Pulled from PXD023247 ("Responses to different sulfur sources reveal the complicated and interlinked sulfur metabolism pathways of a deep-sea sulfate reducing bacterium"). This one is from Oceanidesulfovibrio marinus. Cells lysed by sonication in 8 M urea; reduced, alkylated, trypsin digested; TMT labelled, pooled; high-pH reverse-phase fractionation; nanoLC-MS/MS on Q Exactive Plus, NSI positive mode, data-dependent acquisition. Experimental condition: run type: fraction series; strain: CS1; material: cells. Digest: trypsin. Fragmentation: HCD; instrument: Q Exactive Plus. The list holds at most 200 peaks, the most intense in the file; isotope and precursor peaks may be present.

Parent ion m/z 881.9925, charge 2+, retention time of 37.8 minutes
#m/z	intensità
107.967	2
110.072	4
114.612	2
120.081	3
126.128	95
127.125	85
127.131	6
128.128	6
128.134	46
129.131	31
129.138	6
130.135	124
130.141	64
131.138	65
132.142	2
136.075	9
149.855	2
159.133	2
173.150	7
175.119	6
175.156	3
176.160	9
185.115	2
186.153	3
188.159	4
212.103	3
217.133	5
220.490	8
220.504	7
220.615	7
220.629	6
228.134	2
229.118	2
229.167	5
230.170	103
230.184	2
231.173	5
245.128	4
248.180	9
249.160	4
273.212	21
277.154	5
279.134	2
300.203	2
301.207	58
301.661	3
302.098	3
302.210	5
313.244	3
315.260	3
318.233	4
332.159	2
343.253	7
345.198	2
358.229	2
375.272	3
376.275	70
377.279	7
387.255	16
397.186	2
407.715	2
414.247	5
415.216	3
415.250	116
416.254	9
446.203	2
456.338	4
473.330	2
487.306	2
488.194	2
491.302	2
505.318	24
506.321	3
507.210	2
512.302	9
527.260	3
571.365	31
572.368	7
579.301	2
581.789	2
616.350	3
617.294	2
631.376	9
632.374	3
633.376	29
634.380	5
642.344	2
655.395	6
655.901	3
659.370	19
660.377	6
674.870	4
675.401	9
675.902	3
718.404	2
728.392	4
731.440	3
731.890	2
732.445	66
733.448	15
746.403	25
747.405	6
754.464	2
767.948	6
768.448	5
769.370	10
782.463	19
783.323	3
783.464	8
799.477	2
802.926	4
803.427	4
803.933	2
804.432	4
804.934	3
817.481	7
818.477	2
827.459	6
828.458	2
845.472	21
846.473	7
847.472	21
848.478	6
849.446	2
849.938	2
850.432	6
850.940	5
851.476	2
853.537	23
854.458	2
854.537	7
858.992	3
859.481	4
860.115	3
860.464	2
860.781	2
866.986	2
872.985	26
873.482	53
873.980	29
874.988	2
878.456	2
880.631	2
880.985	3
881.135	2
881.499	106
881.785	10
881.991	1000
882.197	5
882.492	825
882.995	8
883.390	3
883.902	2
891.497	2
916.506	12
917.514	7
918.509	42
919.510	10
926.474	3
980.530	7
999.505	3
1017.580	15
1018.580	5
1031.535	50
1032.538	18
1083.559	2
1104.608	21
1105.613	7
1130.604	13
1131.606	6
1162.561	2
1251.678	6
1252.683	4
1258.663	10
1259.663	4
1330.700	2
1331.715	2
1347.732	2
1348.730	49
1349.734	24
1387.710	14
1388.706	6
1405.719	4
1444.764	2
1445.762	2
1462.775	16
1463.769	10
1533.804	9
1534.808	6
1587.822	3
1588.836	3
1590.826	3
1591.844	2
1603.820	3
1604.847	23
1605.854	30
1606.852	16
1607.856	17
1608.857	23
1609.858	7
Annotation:
- parent++, 881.991
- parent++ M+1, 882.492
- reporter, 130.135
- b_2, 415.250
- whole tag, 230.170
- reporter, 126.128
- reporter, 127.125
- y_1, 376.275
- y_4, 732.445
- reporter, 131.138
- reporter, 130.141
- b_1, 301.207
- parent-NH3++, 873.482
- b_8, 1031.535
- y_10, 1348.730
- reporter, 128.134
- y_6, 918.509
- reporter, 129.131
- parent-NH3++ M+1, 873.980
- y_3, 633.376
- parent-H2O++, 872.985
- b_5, 746.403
- y_2, 505.318
- y_10 M+1, 1349.734
- y_8, 1104.608
- b_6, 845.472
- a_1, 273.212
- y_5, 847.472
- b_4, 659.370
- b_8 M+1, 1032.538
- a_2, 387.255
- y_11, 1462.775
- y_4 M+1, 733.448
- y_7, 1017.580
- b_11, 1387.710
- b_9, 1130.604
- b_7, 916.506
- y_6 M+1, 919.510
- b_10, 1258.663
- y_11 M+1, 1463.769
- b_2 M+1, 416.254
- b_3, 512.302
- a_4, 631.376
- parent++ M+2, 882.995
- y_1 M+1, 377.279
- y_8 M+1, 1105.613
- a_6, 817.481
- b_7 M+1, 917.514
- b_6 M+1, 846.473
- b_5 M+1, 747.405
- y_9, 1251.678
- y_5 M+1, 848.478
- reporter, 127.131
- b_11 M+1, 1388.706
- reporter, 129.138
- b_9 M+1, 1131.606
- b_6-H2O, 827.459
- b_4 M+1, 660.377
- reporter, 128.128
- internal PF-CO, 217.133
- whole tag M+1, 231.173
- y_7 M+1, 1018.580
- y_3 M+1, 634.380
- b_1 M+1, 302.210
- b_10 M+1, 1259.663
- internal PF, 245.128
- y_10++, 674.870
- b_5-H2O, 728.392
- y_9 M+1, 1252.683
- internal NP, 212.103
- y_2 M+1, 506.321
- Imm-F, 120.081
- y_3-NH3, 616.350
- a_4 M+1, 632.374
- internal PFSVAD, 617.294
- internal NPFS, 446.203
- y_11-H2O M+1, 1445.762
- y_11-H2O, 1444.764
- a_5, 718.404
- b_6-H2O M+1, 828.458
- y_10-NH3, 1331.715
- b_4-NH3, 642.344
- internal PFS, 332.159
- internal VQ, 228.134
- y_11++, 731.890
- reporter M+1, 132.142
- y_2-H2O, 487.306
- a_6 M+1, 818.477
Ranked matches:
  (+229.16)-ANPFSVADVQEK(+229.16) [0.99]
Modified residues: a TMT 6/10/11-plex tag on the N-terminus and a TMT 6/10/11-plex tag on K12 | Calculated monoisotopic mass: 1761.9667 Da | Mass error: +2.1 ppm | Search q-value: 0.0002 | Protein: DNA topoisomerase 1 (topA, A0ABX6NIU0) | Residues: 239-250 | Protein's organism: Oceanidesulfovibrio marinus